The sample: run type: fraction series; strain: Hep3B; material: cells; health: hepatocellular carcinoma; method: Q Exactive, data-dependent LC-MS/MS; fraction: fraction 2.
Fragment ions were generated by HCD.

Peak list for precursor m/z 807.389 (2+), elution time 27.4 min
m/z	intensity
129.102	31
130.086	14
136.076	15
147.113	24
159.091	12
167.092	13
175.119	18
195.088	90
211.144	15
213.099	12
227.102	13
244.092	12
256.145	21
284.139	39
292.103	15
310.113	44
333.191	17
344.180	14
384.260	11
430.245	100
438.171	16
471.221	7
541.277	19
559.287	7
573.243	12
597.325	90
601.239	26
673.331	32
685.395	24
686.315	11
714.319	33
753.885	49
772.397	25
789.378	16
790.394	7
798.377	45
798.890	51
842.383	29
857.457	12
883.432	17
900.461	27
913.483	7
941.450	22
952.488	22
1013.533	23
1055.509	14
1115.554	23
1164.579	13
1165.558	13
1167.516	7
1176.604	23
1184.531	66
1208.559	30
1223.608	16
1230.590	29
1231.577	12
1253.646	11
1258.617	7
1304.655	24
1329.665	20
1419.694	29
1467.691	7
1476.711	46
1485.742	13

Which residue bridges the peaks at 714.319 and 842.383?
Gap 128.064: glutamine (Q), residue mass 128.059.

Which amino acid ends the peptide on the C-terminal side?
K (lysine).

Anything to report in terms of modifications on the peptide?
Yes; deamidation on N3.

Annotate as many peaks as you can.
430.25 y3; 195.09 b2; 1184.53 b10; 798.89 prec-17^2+; 1476.71 y12; 798.38 prec-18^2+; 310.11 b3; 284.14 int(PW); 714.32 b6; 673.33 y5; 129.10 y1-18; 842.38 b7; 1419.69 y11; 900.46 y7; 601.24 b5; 772.40 y6; 1304.66 y10; 147.11 y1; 1013.53 y8; 1176.60 y9; 941.45 b8; 256.15 int(PW-28); 541.28 y4-18; 333.19 y2; 883.43 y7-17; 438.17 b4; 292.10 b3-18; 136.08 imm Y; 1055.51 b9; 130.09 y1-17; 227.10 int(EP); 167.09 a2; 159.09 imm W; 573.24 a5; 244.09 int(N(+0.98)Q); 559.29 y4; 1167.52 b10-17; 1467.69 b12; 471.22 b8^2+

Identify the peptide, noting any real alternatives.
HGN(+0.98)QYIQVNEPWK
Match confidence: 99%

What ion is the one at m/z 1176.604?
That peak, m/z 1176.604, is y9: the last 9 residues (YIQVNEPWK), charge 1+.

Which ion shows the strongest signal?
m/z 430.245: y3, the last 3 residues (PWK), charge 1+.

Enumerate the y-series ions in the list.
y1, y2, y3, y4, y5, y6, y7, y8, y9, y10, y11 and y12.

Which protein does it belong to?
Methionine--tRNA ligase, cytoplasmic (MARS1, P56192), residues 714 to 726.